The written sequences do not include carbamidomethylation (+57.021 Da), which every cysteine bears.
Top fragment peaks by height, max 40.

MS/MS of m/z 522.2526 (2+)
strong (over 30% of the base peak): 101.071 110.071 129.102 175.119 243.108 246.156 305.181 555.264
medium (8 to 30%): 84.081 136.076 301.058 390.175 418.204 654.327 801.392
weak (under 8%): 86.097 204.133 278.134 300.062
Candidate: GGQFVHGDAR
Chance of being right: 99%
Other possibilities: nothing close
Modified residues: none
Molecular formula: C44H66N16O14
Calculated monoisotopic mass: 1042.4944 Da
Error: -3.6 ppm
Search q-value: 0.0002
Taxon: Pseudomonas putida
Stretches of unproven order: G1-Q3, G7-D8
Interpreted peaks: 101.071 immonium Q | 110.071 immonium H | 175.119 y1 | 243.108 b3 | 246.156 y2 | 278.134 y5++ | 390.175 b4 | 418.204 y4 | 555.264 y5 | 654.327 y6 | 801.392 y7

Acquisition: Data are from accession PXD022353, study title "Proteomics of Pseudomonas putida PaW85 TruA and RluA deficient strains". Species: Pseudomonas putida KT2440. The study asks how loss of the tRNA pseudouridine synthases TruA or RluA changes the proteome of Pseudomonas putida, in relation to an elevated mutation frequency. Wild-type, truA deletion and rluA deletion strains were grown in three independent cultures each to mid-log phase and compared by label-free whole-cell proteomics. The sample: strain: PaW85 (KT2440 isogenic); material: whole cells; genotype: truA deletion; medium: M9 glucose + casamino acids; time: mid-log phase. The digestion used trypsin. Spectra from LTQ Orbitrap XL.